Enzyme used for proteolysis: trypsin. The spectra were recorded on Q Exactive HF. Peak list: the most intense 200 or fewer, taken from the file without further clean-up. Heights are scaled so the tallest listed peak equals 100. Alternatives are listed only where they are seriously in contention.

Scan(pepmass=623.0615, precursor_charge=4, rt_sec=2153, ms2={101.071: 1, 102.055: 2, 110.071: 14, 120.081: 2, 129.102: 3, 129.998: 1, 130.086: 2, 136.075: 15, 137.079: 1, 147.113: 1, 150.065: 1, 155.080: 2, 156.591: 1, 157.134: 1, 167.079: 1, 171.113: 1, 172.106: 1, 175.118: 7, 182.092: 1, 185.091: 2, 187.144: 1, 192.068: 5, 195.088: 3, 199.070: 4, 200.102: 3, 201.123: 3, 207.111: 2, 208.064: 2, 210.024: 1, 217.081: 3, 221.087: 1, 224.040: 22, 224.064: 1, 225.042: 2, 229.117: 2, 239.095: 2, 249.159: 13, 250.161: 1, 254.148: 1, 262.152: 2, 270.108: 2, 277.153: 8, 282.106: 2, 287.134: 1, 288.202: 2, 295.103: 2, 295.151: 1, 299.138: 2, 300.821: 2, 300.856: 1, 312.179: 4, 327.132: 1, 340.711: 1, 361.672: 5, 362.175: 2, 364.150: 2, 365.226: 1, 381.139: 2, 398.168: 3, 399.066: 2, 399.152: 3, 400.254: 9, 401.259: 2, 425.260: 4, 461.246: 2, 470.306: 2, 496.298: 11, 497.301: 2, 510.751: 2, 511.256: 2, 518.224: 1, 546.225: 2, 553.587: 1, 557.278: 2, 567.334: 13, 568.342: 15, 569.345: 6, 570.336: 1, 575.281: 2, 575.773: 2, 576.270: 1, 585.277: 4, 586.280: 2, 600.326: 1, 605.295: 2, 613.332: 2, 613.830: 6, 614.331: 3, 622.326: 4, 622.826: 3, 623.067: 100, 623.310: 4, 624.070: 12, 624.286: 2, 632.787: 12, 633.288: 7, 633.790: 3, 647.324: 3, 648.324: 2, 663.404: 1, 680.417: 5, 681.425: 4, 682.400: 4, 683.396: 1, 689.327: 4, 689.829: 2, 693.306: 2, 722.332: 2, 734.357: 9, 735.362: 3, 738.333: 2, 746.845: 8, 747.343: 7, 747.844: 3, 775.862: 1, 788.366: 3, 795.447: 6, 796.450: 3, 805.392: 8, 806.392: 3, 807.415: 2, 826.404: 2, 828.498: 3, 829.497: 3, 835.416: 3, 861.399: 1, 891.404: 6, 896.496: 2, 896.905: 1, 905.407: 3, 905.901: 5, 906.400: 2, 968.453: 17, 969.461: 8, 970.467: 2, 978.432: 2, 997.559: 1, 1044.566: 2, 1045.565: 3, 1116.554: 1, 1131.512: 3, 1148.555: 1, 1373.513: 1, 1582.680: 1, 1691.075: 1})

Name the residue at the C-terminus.
Arginine (R)

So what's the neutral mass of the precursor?
Take the m/z, subtract 1.00728, multiply what remains by 4, and you get 2488.217 Da.

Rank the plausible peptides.
HGAYGVHLGQEDLDTTDLAAIHR
Match confidence: almost certain
Other candidates: none found

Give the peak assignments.
101.07 imm Q, 102.06 imm E, 110.07 imm H, 136.08 imm Y, 137.08 imm Y 13C, 156.59 y2(2+), 175.12 y1, 195.09 b2, 295.15 y2-NH3, 312.18 y2, 340.71 y6(2+), 361.67 b7(2+), 362.18 b7(2+) 13C, 425.26 y3, 496.30 y4, 497.30 y4 13C, 510.75 b10(2+), 511.26 b10(2+) 13C, 557.28 a6, 567.33 y5, 575.28 b11(2+), 585.28 b6, 586.28 b6 13C, 613.33 y11(2+), 632.79 b12(2+), 633.29 b12(2+) 13C, 633.79 b12(2+) 13C2, 663.40 y6-NH3, 680.42 y6, 689.33 b13(2+), 689.83 b13(2+) 13C, 722.33 b7, 738.33 b14-NH3(2+), 746.85 b14(2+), 747.34 b14(2+) 13C, 747.84 b14(2+) 13C2, 788.37 b15-H2O(2+), 795.45 y7, 796.45 y7 13C, 835.42 b8, 896.50 y8, 896.91 b17-NH3(2+), 905.41 b17(2+), 905.90 b17(2+) 13C, 906.40 b17(2+) 13C2, 997.56 y9, 1131.51 b11-H2O
Another precursor seems to contribute: QASEFLPAPGVK [z=2] - 147.11 y1, 200.10 b2, 287.13 b3, 400.25 y4, 568.34 y6, 681.43 y7, 828.50 y8, 1044.57 y10